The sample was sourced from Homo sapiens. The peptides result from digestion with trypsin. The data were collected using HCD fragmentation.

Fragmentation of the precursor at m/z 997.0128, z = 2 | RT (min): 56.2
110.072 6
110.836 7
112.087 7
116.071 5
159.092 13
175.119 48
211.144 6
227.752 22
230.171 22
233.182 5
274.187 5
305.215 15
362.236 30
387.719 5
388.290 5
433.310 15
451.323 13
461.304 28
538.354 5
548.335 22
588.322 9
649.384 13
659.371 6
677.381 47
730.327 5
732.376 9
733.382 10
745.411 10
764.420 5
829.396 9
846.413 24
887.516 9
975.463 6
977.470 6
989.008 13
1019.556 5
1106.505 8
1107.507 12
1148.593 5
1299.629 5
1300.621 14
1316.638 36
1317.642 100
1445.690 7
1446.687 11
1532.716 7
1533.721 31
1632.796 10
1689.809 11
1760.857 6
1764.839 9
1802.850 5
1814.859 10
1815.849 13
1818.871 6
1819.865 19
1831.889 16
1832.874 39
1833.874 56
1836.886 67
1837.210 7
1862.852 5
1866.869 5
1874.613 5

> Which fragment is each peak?
y1 175.119 | b4 677.381 | y12 1316.638 | b1 362.236 | b2 461.304 | y8 846.413 | b3 548.335 | cleaved tag 305.215 | a2 433.310 | immonium W 159.092 | a4 649.384 | y13 M+1 1446.687 | y5 588.322 | y8-17 829.396 | b6 887.516 | y7 732.376 | y10 1106.505 | y14 1532.716 | immonium R-17 112.087 | y13 1445.690 | b4-18 659.371 | y9 975.463 | y2 274.187

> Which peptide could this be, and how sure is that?
(tmtpro)-GVSEPLMENGSGAWVR (near certain)

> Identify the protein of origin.
Lysosomal alpha-mannosidase (MAN2B1, O00754), residues 824 to 839.

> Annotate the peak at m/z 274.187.
m/z 274.187 is identified as y2, representing the last 2 residues (VR), charge 1+.

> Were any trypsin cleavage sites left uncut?
Zero.